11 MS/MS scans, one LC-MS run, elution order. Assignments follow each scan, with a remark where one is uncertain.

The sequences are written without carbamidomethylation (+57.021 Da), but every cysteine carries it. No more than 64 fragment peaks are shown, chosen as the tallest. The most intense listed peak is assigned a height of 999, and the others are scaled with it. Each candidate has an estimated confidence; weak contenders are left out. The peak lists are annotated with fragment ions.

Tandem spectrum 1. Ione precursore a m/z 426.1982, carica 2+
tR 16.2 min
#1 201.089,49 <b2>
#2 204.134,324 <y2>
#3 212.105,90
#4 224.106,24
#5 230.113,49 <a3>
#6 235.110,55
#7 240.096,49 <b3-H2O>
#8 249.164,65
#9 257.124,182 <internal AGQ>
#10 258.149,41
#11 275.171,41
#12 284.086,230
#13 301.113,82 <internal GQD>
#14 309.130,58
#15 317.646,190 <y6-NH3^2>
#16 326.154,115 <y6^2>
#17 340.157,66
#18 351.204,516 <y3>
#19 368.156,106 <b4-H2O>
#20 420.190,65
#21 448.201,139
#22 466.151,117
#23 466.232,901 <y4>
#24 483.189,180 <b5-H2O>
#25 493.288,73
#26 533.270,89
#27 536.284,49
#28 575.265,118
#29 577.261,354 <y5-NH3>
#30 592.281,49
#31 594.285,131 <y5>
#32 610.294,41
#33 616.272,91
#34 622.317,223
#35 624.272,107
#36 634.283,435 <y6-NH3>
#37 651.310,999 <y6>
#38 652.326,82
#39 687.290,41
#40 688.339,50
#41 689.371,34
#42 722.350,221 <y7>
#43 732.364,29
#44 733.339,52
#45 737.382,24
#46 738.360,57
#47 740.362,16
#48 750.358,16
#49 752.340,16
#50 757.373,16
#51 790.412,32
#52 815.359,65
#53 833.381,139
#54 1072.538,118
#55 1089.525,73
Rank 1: EAGQDFGK
Chance of being right: 0.99
Not ruled out: none
Elemental formula: C36H54N10O14
Mass error: -0.3 ppm
Matched intensity: 64%
Protein's organism: Oncorhynchus mykiss

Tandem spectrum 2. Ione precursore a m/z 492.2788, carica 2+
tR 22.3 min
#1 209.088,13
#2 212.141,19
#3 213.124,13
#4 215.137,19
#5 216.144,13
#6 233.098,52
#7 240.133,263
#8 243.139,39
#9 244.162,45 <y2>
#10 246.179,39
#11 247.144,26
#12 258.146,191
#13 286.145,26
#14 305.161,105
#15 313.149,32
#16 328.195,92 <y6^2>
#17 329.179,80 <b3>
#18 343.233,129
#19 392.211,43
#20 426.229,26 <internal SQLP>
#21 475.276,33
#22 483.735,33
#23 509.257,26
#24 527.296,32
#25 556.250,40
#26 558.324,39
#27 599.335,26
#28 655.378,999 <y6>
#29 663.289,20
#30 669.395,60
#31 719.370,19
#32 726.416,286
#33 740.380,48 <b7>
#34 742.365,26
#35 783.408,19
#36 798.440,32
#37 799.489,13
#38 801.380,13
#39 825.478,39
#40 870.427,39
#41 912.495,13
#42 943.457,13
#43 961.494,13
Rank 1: LSQLPSNPK
Chance of being right: 0.20
Not ruled out: LSQPLSNPK [0.10]

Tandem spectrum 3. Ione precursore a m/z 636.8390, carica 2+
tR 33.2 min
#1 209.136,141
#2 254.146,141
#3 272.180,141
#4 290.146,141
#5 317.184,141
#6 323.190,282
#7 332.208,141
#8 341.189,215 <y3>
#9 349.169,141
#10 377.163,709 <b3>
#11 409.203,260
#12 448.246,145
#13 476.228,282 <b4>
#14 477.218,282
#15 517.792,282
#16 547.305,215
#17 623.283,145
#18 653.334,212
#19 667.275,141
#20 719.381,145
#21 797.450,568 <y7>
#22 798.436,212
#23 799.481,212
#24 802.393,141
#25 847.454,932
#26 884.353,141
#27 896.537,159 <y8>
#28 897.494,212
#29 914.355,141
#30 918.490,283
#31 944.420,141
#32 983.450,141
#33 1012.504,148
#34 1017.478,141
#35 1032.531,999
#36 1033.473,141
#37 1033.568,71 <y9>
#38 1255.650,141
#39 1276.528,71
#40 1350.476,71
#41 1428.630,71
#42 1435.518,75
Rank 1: (pyro)-QQHVIETLHGK
Chance of being right: 0.90
Not ruled out: none
Elemental formula: C56H89N17O17
Mass error: +1.0 ppm
Matched intensity: 21%

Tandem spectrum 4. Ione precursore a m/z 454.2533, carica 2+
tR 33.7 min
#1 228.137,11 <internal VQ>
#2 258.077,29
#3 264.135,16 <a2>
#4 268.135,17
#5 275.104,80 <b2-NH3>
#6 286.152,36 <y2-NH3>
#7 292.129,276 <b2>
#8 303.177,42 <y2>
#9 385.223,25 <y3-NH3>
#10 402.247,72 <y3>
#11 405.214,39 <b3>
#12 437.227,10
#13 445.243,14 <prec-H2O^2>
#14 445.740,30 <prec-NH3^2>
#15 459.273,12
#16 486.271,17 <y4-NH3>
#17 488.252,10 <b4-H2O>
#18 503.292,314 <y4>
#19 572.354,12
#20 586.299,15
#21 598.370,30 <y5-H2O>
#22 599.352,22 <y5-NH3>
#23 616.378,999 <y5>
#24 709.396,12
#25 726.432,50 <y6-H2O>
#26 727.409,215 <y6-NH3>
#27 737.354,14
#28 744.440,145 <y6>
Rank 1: YQLTVQR
Chance of being right: 0.99
Not ruled out: none
Elemental formula: C40H66N12O12
Mass error: -0.3 ppm
Matched intensity: 95%
Protein's organism: Oncorhynchus mykiss

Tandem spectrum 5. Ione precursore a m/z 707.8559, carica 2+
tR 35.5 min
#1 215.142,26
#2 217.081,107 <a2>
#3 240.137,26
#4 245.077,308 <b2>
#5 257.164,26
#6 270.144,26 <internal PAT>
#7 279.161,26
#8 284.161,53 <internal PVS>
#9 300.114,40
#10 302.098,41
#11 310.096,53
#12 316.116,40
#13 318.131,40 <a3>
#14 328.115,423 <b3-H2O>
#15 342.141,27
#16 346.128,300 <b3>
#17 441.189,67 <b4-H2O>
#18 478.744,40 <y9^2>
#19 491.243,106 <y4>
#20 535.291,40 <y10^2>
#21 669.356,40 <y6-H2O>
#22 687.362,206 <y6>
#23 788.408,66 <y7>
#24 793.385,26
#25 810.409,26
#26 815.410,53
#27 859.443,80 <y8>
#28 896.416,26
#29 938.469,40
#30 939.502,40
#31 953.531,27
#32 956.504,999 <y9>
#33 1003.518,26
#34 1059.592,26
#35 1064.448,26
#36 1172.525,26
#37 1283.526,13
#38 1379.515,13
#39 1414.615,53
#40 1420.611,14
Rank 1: DETIPATPVSEQK
Chance of being right: 0.99
Not ruled out: none
Elemental formula: C60H99N15O24
Mass error: -1.1 ppm
Matched intensity: 80%

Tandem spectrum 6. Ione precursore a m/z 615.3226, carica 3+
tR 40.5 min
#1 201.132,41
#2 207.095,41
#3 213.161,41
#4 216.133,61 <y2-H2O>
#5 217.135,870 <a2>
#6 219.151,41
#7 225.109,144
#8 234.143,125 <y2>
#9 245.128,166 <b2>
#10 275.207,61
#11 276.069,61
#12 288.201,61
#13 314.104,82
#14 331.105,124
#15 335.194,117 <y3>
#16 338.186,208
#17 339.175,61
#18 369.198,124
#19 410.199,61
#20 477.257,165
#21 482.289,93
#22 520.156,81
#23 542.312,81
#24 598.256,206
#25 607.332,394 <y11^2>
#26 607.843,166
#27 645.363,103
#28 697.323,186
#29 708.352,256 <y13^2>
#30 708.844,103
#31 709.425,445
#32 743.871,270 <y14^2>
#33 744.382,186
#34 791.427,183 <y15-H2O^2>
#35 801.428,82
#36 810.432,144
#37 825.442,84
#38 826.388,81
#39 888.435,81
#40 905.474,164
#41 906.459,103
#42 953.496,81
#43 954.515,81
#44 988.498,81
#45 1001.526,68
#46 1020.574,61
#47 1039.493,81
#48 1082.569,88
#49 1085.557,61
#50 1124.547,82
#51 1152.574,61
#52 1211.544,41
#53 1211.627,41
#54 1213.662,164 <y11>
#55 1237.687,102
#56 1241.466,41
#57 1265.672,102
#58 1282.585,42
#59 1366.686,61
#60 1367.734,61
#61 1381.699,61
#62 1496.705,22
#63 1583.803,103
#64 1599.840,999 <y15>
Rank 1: MILASDPQRPETGITSK
Chance of being right: 0.90
Not ruled out: none
Elemental formula: C78H134N22O27S
Mass error: -2.7 ppm
Matched intensity: 41%

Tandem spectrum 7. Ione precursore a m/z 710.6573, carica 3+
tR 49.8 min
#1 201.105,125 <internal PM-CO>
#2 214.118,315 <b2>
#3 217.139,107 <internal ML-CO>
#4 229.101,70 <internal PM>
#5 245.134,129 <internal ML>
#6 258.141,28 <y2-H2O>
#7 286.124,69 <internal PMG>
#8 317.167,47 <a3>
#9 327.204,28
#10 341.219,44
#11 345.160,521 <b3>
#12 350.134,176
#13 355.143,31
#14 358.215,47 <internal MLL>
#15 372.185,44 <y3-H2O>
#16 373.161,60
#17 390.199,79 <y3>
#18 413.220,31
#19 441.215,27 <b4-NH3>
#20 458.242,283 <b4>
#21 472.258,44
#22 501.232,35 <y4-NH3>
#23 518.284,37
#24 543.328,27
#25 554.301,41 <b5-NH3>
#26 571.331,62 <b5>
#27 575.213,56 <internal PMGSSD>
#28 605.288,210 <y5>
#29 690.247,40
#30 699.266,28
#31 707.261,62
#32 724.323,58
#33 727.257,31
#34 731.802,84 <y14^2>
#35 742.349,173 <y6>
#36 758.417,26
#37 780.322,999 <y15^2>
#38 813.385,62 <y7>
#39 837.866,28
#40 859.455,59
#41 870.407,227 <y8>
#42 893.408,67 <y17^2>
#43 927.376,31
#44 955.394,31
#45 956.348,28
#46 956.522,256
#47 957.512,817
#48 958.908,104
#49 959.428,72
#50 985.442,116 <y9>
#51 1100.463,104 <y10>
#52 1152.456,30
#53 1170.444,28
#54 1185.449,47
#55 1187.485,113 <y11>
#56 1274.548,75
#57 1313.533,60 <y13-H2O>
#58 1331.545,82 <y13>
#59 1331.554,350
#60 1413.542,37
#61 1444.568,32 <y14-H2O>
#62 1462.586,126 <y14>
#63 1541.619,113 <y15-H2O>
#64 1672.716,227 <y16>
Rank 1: NVMLLPMGSSDDGAHSQNEK
Chance of being right: 0.99
Not ruled out: none
Elemental formula: C86H140N26O33S2
Mass error: -0.8 ppm
Matched intensity: 64%

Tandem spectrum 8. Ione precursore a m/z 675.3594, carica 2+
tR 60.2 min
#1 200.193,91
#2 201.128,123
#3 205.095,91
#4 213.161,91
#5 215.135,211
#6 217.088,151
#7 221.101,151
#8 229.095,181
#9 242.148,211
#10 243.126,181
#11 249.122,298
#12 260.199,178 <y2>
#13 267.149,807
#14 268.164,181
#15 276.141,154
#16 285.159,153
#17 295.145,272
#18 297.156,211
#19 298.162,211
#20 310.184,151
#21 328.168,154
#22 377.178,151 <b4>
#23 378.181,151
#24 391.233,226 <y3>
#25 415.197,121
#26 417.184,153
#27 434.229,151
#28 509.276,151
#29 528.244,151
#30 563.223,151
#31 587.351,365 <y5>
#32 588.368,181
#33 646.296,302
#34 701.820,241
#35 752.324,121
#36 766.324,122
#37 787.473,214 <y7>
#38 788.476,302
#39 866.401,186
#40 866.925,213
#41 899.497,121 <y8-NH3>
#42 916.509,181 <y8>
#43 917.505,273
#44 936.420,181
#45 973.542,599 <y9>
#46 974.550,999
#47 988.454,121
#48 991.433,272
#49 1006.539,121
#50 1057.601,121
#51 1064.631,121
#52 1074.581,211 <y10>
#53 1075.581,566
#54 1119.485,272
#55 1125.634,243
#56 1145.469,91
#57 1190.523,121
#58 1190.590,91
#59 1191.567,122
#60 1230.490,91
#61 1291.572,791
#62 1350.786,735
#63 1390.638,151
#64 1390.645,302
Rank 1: GAFTGEISPVMIK
Chance of being right: 0.99
Not ruled out: none
Elemental formula: C61H100N14O18S
Mass error: -1.4 ppm
Matched intensity: 15%

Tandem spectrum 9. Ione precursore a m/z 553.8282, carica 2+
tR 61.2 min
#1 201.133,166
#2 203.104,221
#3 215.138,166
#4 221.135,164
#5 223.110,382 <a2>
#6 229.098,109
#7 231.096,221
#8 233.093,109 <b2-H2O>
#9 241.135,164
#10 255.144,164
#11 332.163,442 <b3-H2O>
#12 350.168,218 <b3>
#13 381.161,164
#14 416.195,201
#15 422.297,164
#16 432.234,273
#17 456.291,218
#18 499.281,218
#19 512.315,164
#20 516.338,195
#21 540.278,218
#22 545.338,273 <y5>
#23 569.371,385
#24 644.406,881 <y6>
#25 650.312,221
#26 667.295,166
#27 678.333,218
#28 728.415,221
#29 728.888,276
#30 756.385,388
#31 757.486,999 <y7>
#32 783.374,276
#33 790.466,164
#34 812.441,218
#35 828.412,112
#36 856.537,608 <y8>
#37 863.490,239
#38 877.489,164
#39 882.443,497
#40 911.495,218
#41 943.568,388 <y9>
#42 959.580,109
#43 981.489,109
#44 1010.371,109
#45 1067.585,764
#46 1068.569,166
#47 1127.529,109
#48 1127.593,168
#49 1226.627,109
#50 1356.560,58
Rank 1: YSVLVLDAVK
Chance of being right: 0.99
Not ruled out: none
Elemental formula: C52H87N11O15
Mass error: +3.2 ppm
Matched intensity: 33%

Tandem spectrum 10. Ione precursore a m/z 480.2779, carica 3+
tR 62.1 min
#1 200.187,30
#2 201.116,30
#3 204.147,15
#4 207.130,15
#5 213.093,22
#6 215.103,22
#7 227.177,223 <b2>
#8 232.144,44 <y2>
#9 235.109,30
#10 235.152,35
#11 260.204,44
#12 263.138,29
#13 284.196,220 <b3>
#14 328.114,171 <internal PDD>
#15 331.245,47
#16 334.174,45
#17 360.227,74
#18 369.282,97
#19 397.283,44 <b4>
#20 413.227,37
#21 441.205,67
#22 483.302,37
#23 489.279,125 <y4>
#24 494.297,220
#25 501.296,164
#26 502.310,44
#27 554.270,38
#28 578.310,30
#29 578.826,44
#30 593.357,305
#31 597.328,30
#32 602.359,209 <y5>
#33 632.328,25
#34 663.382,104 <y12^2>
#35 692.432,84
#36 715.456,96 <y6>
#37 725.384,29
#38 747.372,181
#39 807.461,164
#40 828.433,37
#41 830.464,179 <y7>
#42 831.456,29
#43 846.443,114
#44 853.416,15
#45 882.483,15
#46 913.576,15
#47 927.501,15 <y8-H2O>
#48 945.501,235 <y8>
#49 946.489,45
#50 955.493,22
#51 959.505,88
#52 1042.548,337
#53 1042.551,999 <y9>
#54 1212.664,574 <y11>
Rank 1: LLGIPDDIIEKGR
Chance of being right: 0.99
Not ruled out: none
Elemental formula: C64H111N17O20
Mass error: -5.0 ppm
Matched intensity: 54%

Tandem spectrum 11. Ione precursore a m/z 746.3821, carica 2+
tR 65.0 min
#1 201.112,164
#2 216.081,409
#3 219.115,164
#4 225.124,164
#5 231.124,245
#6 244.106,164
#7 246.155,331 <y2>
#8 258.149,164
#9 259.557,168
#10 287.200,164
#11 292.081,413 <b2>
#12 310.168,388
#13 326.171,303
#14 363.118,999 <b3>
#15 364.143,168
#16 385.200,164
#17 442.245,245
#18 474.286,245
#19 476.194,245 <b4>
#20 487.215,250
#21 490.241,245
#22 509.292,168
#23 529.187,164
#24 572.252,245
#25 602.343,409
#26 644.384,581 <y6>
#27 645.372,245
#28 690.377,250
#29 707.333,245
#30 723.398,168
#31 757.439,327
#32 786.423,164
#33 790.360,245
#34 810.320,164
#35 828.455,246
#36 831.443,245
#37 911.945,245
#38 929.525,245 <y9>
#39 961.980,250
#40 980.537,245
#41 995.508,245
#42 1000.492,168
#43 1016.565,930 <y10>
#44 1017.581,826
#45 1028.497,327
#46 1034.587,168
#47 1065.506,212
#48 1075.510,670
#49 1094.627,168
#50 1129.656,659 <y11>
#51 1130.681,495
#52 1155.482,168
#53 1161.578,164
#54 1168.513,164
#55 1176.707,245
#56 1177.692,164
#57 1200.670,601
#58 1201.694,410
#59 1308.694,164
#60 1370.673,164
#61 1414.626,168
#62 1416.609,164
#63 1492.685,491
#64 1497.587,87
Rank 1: CMALSTAILVGEAR
Chance of being right: 0.90
Not ruled out: none
Elemental formula: C62H110N18O20S2
Mass error: -5.9 ppm
Matched intensity: 24%

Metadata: The sample was obtained from Oncorhynchus mykiss. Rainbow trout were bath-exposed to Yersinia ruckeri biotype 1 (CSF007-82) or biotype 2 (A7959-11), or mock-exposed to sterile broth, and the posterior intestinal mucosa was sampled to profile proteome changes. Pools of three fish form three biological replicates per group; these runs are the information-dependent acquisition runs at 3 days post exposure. Posterior intestinal mucosa scraped, pooled from 3 fish, lysed in urea/thiourea/CHAPS buffer, FASP digestion with trypsin/Lys-C, iRT peptides spiked; microflow C18 LC on TripleTOF 5600+, information-dependent acquisition (Top-40) for library, SWATH for quantification. The proteins had been digested by trypsin. MS used: TripleTOF 5600.